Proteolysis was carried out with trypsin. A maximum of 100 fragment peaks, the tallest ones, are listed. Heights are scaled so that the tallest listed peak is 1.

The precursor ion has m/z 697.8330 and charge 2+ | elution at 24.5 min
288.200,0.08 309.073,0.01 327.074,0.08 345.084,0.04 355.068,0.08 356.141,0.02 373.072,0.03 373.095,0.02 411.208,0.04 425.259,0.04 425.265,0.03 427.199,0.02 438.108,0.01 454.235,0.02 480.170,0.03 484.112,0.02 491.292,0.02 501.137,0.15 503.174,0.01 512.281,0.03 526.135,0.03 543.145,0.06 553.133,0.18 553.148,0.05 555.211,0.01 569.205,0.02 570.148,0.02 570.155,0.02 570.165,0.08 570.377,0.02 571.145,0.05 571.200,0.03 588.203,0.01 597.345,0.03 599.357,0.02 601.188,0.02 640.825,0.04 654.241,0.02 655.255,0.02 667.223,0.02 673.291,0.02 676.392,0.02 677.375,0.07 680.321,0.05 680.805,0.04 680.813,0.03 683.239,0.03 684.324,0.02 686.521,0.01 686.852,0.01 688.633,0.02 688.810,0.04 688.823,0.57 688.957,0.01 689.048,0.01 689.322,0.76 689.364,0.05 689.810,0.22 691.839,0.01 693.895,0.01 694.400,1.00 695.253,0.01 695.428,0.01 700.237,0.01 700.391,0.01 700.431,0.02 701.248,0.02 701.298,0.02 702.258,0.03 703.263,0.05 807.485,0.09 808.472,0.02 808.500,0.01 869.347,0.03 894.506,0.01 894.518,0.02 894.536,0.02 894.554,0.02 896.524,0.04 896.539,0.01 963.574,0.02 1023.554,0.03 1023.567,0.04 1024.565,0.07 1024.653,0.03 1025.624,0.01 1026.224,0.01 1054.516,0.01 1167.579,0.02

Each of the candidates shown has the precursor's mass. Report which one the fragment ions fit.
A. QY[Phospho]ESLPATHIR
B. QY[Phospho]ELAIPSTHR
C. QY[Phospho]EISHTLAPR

Option A. Matching b and y ions: 11 for A, 4 for B and 6 for C.

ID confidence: 0.90
Fragment ions:
y2 288.200
b2-NH3 355.068
y3 425.265
b3-NH3 484.112
b3 501.137
y9++ 512.281
b4-H2O 570.155
b4-NH3 571.145
y5 597.345
y6-H2O 676.392
y6-NH3 677.375
b5-H2O 683.239
precursor-H2O++ 688.823
precursor-NH3++ 689.322
y6 694.400
b5 701.248
y7 807.485
b7 869.347
y8 894.518
y9 1023.554